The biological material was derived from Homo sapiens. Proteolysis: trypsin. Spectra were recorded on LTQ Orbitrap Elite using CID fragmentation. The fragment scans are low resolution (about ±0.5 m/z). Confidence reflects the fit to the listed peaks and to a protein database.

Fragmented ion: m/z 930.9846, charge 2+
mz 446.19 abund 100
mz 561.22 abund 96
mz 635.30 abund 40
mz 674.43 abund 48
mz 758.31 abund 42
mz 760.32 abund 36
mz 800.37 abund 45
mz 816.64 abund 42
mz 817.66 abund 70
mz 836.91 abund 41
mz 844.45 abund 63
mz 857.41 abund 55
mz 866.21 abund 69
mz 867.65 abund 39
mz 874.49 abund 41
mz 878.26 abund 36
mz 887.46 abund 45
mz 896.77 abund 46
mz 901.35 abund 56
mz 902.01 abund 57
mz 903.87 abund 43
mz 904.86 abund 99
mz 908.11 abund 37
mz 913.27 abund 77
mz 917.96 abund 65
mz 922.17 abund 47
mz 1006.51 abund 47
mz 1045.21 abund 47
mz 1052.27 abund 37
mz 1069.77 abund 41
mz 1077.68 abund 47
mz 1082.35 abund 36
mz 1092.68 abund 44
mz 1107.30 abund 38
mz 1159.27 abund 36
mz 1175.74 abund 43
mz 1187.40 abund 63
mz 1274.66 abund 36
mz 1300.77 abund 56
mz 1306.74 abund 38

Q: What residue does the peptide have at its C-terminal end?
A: K, that is, lysine.

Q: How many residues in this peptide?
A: 17 amino acid residues.

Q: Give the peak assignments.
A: y4 at 446.19, y5 at 561.22, y6 at 674.43, y8 at 844.45, y11 at 1175.74, y12 at 1306.74, y16^2+ at 874.49, b12 at 1300.77, prec-H2O^2+ at 922.17

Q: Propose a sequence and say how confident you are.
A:
1. LISLQMETTGLIDPDSK (99%)

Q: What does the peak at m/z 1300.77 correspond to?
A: The peak at m/z 1300.77 belongs to b12, i.e. the first 12 residues (LISLQMETTGLI), charge 1+.

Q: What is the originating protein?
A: Microtubule-actin cross-linking factor 1, isoforms 1/2/3/4/5 (MACF1, Q9UPN3), residues 2464 to 2480.